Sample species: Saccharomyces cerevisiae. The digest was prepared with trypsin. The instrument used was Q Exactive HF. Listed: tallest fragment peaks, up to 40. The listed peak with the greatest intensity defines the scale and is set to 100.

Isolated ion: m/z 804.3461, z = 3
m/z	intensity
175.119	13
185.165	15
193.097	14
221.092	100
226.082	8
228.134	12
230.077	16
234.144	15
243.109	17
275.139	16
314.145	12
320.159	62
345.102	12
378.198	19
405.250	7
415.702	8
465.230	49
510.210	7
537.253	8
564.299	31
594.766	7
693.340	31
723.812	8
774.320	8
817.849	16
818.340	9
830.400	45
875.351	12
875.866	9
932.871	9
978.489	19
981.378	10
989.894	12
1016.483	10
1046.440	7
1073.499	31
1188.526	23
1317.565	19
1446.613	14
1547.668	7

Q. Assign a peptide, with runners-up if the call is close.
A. YGVINDDSTEEN(deam)GWHEVSGSSK (confidence 0.99)

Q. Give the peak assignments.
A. b2 = 221.092; b3 = 320.159; y5 = 465.230; y8 = 830.400; y10 = 1073.499; y7 = 693.340; y6 = 564.299; y11 = 1188.526; y12 = 1317.565; y4 = 378.198; internal ND = 230.077; y15^2 = 817.849; y2 = 234.144; y13 = 1446.613; a2 = 193.097; internal IN = 228.134; internal NDD = 345.102; y18^2 = 989.894; y18-NH3^2 = 981.378; y9 = 1016.483; y17^2 = 932.871; y10^2 = 537.253; y8^2 = 415.702; y13^2 = 723.812; y14 = 1547.668; internal GWHE = 510.210; y19^2 = 1046.440; y11^2 = 594.766

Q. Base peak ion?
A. The peak at m/z 221.092 comes from b2, that is, the first 2 residues (YG), charge 1+.